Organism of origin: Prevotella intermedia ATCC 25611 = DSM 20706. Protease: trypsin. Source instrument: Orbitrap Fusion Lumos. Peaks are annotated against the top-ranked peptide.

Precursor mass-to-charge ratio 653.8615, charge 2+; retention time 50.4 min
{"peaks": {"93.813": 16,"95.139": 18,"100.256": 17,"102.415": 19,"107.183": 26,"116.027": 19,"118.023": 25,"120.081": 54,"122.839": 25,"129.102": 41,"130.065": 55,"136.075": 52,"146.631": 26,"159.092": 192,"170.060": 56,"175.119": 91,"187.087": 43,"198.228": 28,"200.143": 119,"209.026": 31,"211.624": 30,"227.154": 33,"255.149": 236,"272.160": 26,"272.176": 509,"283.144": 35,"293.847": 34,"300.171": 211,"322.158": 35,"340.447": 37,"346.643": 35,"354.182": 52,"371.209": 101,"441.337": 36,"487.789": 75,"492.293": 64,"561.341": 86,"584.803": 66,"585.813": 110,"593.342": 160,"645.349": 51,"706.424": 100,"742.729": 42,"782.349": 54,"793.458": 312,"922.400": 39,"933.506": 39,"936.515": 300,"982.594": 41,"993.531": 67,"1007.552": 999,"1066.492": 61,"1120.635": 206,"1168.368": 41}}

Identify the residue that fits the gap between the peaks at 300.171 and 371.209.
Here the gap is 71.038, a match for alanine (A) with its residue mass of 71.037.

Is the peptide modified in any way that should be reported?
Yes, specifically methylation on E4.

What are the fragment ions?
175.119 -> y1 +R | 492.293 -> y4 +GFI | 593.342 -> y5 +T | 706.424 -> y6 +L | 793.458 -> y7 +S | 936.515 -> y8 +E(me) | 1007.552 -> y9 +A | 1120.635 -> y10 +L | 300.171 -> b2 +WL | 371.209 -> b3 +A | 272.176 -> a2 | 645.349 -> precursor-NH3^2 | 272.160 -> int(LTG) | 120.081 -> imm. F | 159.092 -> imm. W

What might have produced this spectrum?
WLAE(me)SLTGFIR
Match confidence: 0.90